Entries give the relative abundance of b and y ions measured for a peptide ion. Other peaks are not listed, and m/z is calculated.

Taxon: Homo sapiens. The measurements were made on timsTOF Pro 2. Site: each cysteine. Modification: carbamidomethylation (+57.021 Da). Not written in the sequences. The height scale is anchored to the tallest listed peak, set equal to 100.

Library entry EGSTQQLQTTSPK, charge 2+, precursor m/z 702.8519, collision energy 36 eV
244.166 33 y2
274.103 58 b3
331.198 41 y3
432.245 34 y4
503.210 15 b5
533.293 86 y5
631.268 33 b6
661.352 46 y6
744.352 26 b7
774.436 100 y7
872.411 35 b8
902.494 33 y8
1030.553 27 y9
1131.600 13 y10

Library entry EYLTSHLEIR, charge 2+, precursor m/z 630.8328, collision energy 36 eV
288.203 30 y2
293.113 56 b2
507.245 29 b4
530.330 100 y4
667.389 74 y5
731.336 10 b6
754.421 67 y6
844.420 23 b7
855.468 69 y7
968.552 56 y8
973.463 29 b8
1131.616 11 y9

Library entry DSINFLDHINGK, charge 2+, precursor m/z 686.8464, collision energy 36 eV
316.150 32 b3
318.177 33 y3
430.193 39 b4
431.261 22 y4
568.320 37 y5
577.262 8 b5
683.347 100 y6
690.346 16 b6
796.431 56 y7
942.432 16 b8
943.500 23 y8
1057.542 39 y9
1169.559 11 b10
1170.627 14 y10
1257.659 6 y11

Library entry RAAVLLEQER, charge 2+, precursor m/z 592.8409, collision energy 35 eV
398.251 54 b4
432.220 46 y3
511.335 25 b5
561.263 42 y4
624.419 29 b6
674.347 18 y5
753.462 26 b7
787.431 8 y6
881.520 100 b8
886.499 36 y7
957.536 44 y8
1010.563 38 b9
1028.573 25 y9

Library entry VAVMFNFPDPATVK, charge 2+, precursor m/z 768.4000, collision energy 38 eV
270.181 42 b3
347.229 43 y3
418.266 39 y4
515.319 26 y5
548.290 34 b5
630.346 22 y6
662.333 24 b6
727.398 100 y7
809.401 21 b7
874.467 50 y8
988.510 27 y9
1118.534 37 b10
1135.578 28 y10
1189.571 19 b11
1266.619 37 y11
1365.687 29 y12
1436.724 7 y13

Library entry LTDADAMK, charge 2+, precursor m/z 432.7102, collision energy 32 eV
278.153 85 y2
349.190 100 y3
464.217 19 y4
535.254 83 y5
650.281 55 y6
751.329 19 y7

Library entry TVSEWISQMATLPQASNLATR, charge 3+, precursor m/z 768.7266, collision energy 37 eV
288.155 15 b3
347.204 45 y3
417.198 68 b4
479.259 78 y9++
535.801 40 y10++
574.331 36 y5
603.277 28 b5
661.363 46 y6
716.361 18 b6
732.400 66 y7
803.393 100 b7
851.451 58 y16++
860.458 17 y8
931.452 40 b8
957.511 59 y9
1062.492 21 b9
1070.595 47 y10
1133.530 18 b10
1234.577 8 b11

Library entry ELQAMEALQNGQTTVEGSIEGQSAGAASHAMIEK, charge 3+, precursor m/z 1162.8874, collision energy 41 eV
389.239 64 y3
442.230 73 b4
520.280 50 y4
543.274 69 y11++
650.819 74 y13++
679.330 100 y14++
702.313 50 b6
743.851 51 y15++
773.350 50 b7
872.420 64 y18++
886.434 79 b8
886.445 41 y8
936.941 37 y19++
986.476 50 y20++
1014.492 46 b9
1087.523 7 y22++
1128.535 31 b10
1180.063 68 y24++
1185.557 54 b11
1237.085 51 y25++
1301.114 72 y26++
1357.653 52 y14
1393.175 52 y28++
1457.696 30 y29++

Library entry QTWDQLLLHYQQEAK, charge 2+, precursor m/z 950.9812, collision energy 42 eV
475.251 39 y4
603.310 100 y5
659.278 51 b5
903.432 23 y7
1016.516 39 y8
1129.600 32 y9
1135.589 24 b9
1242.684 52 y10
1298.653 27 b10

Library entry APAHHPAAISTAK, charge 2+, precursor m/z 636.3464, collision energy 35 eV
377.193 30 b4
406.230 46 y4
514.252 90 b5
519.314 48 y5
611.305 40 b6
758.441 100 y8
895.500 54 y9
953.495 18 b10
1103.596 36 y11
1125.580 33 b12

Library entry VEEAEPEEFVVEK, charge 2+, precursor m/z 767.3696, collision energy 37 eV
229.118 49 b2
358.161 49 b3
375.224 76 y3
429.198 52 b4
474.292 30 y4
621.361 71 y5
655.293 33 b6
750.403 17 y6
784.336 26 b7
976.499 17 y8
1105.541 100 y9
1176.578 56 y10
1305.621 37 y11

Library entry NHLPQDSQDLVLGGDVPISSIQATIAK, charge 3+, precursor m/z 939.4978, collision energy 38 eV
252.109 37 b2
372.734 54 y7++
518.228 49 b9++
564.835 82 y11++
574.770 53 b10++
590.305 35 b5
614.369 76 y12++
624.304 55 b11++
680.846 62 b12++
705.331 18 b6
737.868 34 b14++
785.446 23 y16++
792.363 31 b7
795.381 100 b15++
831.493 38 y8
844.916 54 b16++
918.525 19 y9
1031.609 6 y10
1035.449 15 b9
1128.662 40 y11
1148.533 22 b10
1193.106 42 b23++
1247.601 13 b11
1342.758 48 y13
1360.686 13 b12
1399.779 13 y14
1688.824 33 b16

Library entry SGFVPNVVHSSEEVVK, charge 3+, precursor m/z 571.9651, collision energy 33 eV
292.129 98 b3
457.733 64 y8++
488.250 52 b5
556.801 70 y10++
603.335 31 y5
620.801 64 b12++
662.349 100 y12++
690.367 38 y6
711.883 35 y13++
777.399 40 y7
914.458 15 y8
1013.526 21 y9
1112.595 18 y10
1226.638 9 y11

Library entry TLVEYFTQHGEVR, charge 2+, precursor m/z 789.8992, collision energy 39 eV
403.230 20 y3
443.250 65 b4
460.251 17 y4
597.310 20 y5
725.369 20 y6
753.382 31 b6
826.417 100 y7
973.485 37 y8
1119.547 68 b9
1136.548 37 y9
1265.591 42 y10
1364.659 61 y11